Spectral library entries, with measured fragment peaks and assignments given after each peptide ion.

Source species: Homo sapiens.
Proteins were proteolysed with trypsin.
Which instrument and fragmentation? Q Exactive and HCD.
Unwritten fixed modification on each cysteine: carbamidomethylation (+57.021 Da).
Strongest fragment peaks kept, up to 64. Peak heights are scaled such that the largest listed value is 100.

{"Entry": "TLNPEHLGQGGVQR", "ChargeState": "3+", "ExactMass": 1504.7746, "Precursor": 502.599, "mz": [101.072,110.072,116.071,120.081,129.103,136.076,142.123,143.118,158.094,175.119,183.114,185.166,187.126,187.145,195.077,199.109,212.104,213.160,215.140,221.104,223.156,226.120,227.103,228.135,244.130,246.156,249.099,251.151,267.109,268.141,269.124,277.094,282.110,286.152,303.178,306.109,307.092,323.135,324.119,341.147,364.163,408.189,450.213,459.266,461.180,476.261,478.204,516.291,531.779,545.769,571.295,580.800,589.311,627.320,638.318,644.352,684.338,701.369,793.352,797.432,814.453,824.433,951.513,1080.553], "intensity": [17,35,1,3,5,4,5,8,1,11,3,6,1,100,6,4,4,3,11,4,9,2,1,3,2,1,7,7,7,2,1,4,2,3,3,3,7,3,5,3,7,3,2,3,3,9,4,10,2,2,1,2,6,3,2,4,3,45,8,2,25,1,17,3], "label": ["immonium Q","immonium H","","","","","","","y1-NH3","y1","","","","a2","","internal PE-CO","internal NP","","b2","","internal HL-CO","","internal PE","internal LN","","","internal EH-H2O","internal HL","internal EH","","","","","y2-NH3","y2","","","internal NPE-H2O","","internal NPE","internal PEH","","","y4","","y9^2","internal NPEH","y5","y10-H2O^2","","","y11-NH3^2","y11^2","y6-NH3","","y6","y7-NH3","y7","","y8-NH3","y8","","y9","y10"]}
Confidence: 0.99